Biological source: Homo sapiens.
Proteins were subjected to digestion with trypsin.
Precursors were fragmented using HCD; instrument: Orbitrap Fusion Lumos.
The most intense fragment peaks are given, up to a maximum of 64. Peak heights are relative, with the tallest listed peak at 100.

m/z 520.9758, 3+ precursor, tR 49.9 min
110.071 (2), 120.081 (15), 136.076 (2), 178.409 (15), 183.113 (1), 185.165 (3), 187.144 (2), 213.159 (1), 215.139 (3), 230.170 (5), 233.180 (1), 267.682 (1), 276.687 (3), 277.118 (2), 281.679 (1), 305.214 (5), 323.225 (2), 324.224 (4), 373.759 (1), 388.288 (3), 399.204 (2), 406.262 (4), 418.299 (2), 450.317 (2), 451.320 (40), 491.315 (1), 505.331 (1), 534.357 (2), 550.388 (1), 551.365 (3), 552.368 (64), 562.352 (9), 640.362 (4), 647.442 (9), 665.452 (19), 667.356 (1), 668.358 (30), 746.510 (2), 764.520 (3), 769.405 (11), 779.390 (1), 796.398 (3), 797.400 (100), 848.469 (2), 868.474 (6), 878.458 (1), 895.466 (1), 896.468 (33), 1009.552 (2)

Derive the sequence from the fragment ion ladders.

The neutral mass of the precursor (m/z 520.9758, 3+) is 1559.906 Da.

y series, C-terminal residue first, counted from water plus a proton (19.018):
y1 451.320: +432.302 = K(+304.21)
y2 552.368: +101.048 = T
y3 665.452: +113.084 = L/I
y4 764.520: +99.068 = V
From the last y ion to the whole peptide (MH+): 796.39 = a gap that this step does not resolve

b series read N-terminus first; origin at a proton (1.007):
b1 406.262: +405.255 = T with the terminal +304.21
b3 668.358: +262.096 = a gap that fits D + F, or M + M (order open)
b4 797.400: +129.042 = E
b5 896.468: +99.068 = V
b6 1009.552: +113.084 = L/I
The last b ion falls 533.35 short of MH+ minus water, which corresponds to a gap that fits K(+304.21) + T (order open)

The steps fix (+304.21)-T[262.096]EVLTK(+304.21), where a mass stands for residues that they leave open. L = Leu or Ile.

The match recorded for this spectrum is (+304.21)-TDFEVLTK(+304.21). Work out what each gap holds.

262.096 Da is DF, whose residues add up to 262.095.
Peptide mass: 1559.906 Da (calculated).

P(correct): 0.99
Labelled peaks: 120.081 -> F immonium; 185.165 -> VL-CO internal; 187.144 -> LT-CO internal; 213.159 -> VL internal; 215.139 -> LT internal; 267.682 -> y2-H2O²⁺; 276.687 -> y2²⁺; 277.118 -> FE internal; 305.214 -> intact tag; 324.224 -> y3-H2O²⁺; 373.759 -> y4-H2O²⁺; 406.262 -> b1; 451.320 -> y1; 534.357 -> y2-H2O; 552.368 -> y2; 640.362 -> a3; 647.442 -> y3-H2O; 665.452 -> y3; 668.358 -> b3; 746.510 -> y4-H2O; 764.520 -> y4; 769.405 -> a4; 779.390 -> b4-H2O; 797.400 -> b4; 868.474 -> a5; 878.458 -> b5-H2O; 896.468 -> b5; 1009.552 -> b6